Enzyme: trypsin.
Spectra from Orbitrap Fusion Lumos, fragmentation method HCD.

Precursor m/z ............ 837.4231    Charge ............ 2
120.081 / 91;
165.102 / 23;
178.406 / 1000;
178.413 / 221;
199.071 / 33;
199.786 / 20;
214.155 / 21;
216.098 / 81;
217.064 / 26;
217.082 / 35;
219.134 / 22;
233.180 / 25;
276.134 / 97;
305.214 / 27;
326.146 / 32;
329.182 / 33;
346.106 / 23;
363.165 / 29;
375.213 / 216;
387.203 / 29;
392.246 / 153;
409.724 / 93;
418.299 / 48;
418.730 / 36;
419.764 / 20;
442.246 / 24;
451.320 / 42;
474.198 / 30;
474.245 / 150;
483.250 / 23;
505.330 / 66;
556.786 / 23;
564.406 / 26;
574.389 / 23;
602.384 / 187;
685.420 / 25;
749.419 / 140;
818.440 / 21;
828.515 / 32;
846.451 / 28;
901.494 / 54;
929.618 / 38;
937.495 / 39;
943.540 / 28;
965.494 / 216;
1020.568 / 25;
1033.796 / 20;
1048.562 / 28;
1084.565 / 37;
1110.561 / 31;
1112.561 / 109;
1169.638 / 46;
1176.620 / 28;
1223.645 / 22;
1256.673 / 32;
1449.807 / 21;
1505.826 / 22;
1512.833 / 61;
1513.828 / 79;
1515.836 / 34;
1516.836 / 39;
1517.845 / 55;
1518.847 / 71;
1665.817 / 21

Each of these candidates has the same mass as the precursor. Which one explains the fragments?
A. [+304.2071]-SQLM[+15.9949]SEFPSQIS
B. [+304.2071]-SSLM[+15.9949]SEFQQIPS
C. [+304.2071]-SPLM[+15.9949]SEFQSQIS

C, namely [+304.2071]-SPLM[+15.9949]SEFQSQIS. How many b and y ions does each candidate match? 2 for A, 1 for B and 6 for C.

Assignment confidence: 99%
Fragment assignments:
120.081 imm F
219.134 y(2)
305.214 whole tag
329.182 y(3)-H2O
363.165 internal-FQS
392.246 b(1)
574.389 a(3)
602.384 b(3)
685.420 b(4)-CH4SO
749.419 b(4)
818.440 b(5)-H2O
901.494 b(6)-CH4SO
937.495 a(6)
965.494 b(6)
1048.562 b(7)-CH4SO
1084.565 a(7)
1112.561 b(7)
1176.620 b(8)-CH4SO